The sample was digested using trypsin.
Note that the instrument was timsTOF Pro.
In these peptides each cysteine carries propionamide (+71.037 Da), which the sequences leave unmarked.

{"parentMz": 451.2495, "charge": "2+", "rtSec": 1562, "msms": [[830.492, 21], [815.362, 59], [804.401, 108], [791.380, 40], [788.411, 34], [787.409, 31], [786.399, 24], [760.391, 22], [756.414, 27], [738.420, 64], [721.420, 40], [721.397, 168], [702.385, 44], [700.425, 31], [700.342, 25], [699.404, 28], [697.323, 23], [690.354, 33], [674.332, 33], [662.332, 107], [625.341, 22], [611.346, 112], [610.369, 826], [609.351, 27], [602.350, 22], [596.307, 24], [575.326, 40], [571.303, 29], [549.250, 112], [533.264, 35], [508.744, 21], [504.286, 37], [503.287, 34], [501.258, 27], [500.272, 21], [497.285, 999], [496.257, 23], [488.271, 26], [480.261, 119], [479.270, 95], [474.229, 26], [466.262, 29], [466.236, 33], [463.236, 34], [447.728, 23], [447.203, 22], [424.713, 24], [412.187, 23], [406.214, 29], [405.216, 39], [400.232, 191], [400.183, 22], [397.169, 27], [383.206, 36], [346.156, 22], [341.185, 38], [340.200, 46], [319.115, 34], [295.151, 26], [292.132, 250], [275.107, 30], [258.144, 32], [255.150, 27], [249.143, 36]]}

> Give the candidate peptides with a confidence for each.
YIQPPQR
Conf.: 0.90

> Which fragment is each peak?
497.285: y4
400.232: y3
721.397: y6-17
480.261: y4-17
479.270: y4-18
738.420: y6
405.216: b3
383.206: y3-17
249.143: y4^2+
625.341: y5